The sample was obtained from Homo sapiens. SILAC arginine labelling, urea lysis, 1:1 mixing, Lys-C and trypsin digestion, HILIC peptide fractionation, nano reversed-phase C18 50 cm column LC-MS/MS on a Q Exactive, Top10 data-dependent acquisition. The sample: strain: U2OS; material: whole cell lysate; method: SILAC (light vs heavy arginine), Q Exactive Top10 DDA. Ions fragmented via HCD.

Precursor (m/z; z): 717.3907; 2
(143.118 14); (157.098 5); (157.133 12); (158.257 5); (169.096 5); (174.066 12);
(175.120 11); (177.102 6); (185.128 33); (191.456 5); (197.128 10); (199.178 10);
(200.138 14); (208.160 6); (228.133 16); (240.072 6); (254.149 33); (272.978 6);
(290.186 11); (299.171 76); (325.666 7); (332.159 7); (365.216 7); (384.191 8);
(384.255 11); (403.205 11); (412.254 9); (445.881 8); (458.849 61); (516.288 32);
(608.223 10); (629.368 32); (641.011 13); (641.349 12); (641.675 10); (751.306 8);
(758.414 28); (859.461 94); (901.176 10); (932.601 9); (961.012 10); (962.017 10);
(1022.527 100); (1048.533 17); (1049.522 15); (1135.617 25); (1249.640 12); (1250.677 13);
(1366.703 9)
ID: ALNLYTELLNNR
Match confidence: 99%
Mods: none
Formula: C63H104N18O20
Precursor mass error: -0.4 ppm
Share of listed intensity explained: 56%
From protein: Small ribosomal subunit protein mS39 (PTCD3, Q96EY7)
Protein positions: 275-286
Observed mass: 1432.767 Da
Stretches of unproven order: A1-L2
Fragment assignments: y8 at 1022.53, y7 at 859.46, b3 at 299.17, b2 at 185.13, y4 at 516.29, y5 at 629.37, y6 at 758.41, y9 at 1135.62, LN internal at 228.13, LN-CO internal at 200.14, y10 at 1249.64, a2 at 157.13, y1 at 175.12, y3 at 403.21, b4 at 412.25